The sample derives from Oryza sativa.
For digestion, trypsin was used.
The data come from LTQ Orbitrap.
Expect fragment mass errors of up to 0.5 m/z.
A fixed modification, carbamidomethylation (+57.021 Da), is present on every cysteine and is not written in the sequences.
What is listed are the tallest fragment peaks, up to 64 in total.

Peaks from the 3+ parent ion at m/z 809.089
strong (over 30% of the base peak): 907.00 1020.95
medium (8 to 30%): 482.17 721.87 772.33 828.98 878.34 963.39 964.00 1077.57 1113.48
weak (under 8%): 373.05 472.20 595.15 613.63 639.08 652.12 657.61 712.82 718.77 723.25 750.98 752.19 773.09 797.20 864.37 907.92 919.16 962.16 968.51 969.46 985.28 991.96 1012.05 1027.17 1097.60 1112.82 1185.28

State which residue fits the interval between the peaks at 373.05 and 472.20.
The residue mass of valine (V) is 99.07, which matches the gap of 99.15.

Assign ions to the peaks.
373.05: y3 +PEK, 472.20: y4 +V, 1097.60: y9, 657.61: y11++ +SE, 721.87: y12++ +E, 772.33: y13++ +T, 828.98: y14++ +L, 878.34: y15++ +V, 907.00: y16++ +G, 963.39: y17++ +L, 1020.95: y18++ +D, 1077.57: y19++ +L, 1113.48: y20++ +A, 1027.17: b19++, 482.17: b5-H2O, 864.37: b9-H2O, 968.51: b18-H2O++

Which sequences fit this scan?
EAALDLGVLTESEFHELVVPEK, probability 99%

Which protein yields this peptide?
fumarate hydratase (LOC_Os03g21950, Q10LR5), residues 475 to 496 (other genes whose proteins hold it: 1).

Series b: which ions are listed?
b19.

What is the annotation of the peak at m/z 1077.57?
m/z 1077.57: y19++, the last 19 residues (LDLGVLTESEFHELVVPEK), charge 2+.